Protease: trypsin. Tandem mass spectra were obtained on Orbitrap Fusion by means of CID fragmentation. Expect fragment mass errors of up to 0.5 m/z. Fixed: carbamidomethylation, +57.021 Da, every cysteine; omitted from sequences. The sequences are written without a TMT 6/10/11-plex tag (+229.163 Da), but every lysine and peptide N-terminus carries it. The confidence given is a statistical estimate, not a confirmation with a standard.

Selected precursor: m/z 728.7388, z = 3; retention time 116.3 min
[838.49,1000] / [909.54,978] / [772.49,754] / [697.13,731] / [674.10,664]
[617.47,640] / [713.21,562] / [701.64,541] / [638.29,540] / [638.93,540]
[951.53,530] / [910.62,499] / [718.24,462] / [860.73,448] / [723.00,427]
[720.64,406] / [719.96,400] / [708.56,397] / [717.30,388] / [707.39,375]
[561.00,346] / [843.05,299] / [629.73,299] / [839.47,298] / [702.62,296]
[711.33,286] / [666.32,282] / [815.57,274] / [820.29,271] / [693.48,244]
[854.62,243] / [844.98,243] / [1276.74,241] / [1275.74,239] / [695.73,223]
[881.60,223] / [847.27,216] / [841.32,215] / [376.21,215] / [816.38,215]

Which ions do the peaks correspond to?
376.21,y1 +K
838.49,y5
951.53,y6 +L
1275.74,y9 +PNL
638.29,y9^2
772.49,b5
909.54,b6 +H
561.00,b8^2 +PN
617.47,b9^2 +L
674.10,b10^2 +L
717.30,b11^2 +S
854.62,b13^2 +CN
708.56,b11-H2O^2
881.60,a6
723.00,p-H2O^3
839.47,y5 iso1
910.62,b6 iso1
1276.74,y9 iso1

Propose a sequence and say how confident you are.
MLLNAHPNLLSCNTK
Confidence: confident, 99%